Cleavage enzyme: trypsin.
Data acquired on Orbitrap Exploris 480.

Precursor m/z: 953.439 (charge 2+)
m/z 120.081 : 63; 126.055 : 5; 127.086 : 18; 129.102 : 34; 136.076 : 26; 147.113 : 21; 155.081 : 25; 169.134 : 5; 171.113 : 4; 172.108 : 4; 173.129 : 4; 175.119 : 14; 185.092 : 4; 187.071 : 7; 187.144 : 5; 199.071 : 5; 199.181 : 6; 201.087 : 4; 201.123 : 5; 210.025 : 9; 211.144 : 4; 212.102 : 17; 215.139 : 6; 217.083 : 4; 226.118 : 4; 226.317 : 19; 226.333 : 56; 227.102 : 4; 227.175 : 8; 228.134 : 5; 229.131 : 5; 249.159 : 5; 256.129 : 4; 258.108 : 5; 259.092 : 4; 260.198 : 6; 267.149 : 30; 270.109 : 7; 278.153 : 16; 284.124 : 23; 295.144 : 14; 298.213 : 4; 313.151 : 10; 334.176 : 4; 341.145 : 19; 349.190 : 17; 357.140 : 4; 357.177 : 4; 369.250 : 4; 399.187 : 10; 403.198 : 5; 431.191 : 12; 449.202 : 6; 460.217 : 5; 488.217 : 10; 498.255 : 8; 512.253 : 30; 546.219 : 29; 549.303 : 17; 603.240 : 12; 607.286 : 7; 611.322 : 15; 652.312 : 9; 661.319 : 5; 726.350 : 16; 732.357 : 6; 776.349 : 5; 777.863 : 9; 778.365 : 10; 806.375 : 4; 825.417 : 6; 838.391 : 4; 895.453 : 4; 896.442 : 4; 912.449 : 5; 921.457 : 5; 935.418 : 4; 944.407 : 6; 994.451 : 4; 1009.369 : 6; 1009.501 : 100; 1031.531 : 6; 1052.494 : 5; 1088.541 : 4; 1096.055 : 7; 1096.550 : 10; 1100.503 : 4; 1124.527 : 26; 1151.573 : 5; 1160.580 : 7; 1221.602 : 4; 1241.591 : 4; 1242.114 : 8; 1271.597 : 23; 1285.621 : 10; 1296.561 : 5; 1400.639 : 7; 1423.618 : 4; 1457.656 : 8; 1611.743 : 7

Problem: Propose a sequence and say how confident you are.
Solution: FFGPGEFDPSVDVYAMK 0.99

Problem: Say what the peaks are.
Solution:
m/z 120.081: imm F
m/z 127.086: internal-GP-CO
m/z 129.102: y1-H2O
m/z 136.076: imm Y
m/z 147.113: y1
m/z 155.081: internal-GP
m/z 185.092: internal-PS
m/z 187.071: internal-GE
m/z 212.102: internal-GPG
m/z 267.149: a2
m/z 278.153: y2
m/z 284.124: internal-PGE
m/z 295.144: b2
m/z 334.176: internal-VYA
m/z 341.145: internal-GPGE
m/z 349.190: y3
m/z 399.187: internal-DPSV
m/z 431.191: internal-PGEF
m/z 449.202: internal-DVYA
m/z 498.255: internal-PSVDV
m/z 512.253: y4
m/z 546.219: internal-PGEFD
m/z 611.322: y5
m/z 661.319: internal-PSVDVY
m/z 726.350: y6
m/z 777.863: y14²⁺
m/z 778.365: y14²⁺ isotope
m/z 806.375: y15²⁺
m/z 825.417: y7
m/z 912.449: y8
m/z 1009.501: y9
m/z 1124.527: y10
m/z 1271.597: y11
m/z 1400.639: y12
m/z 1457.656: y13
m/z 1611.743: y15

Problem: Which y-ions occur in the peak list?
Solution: y1, y2, y3, y4, y5, y6, y7, y8, y9, y10, y11, y12, y13, y14 and y15.

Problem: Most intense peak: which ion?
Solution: That's y9 at m/z 1009.501, in other words the last 9 residues (PSVDVYAMK), charge 1+.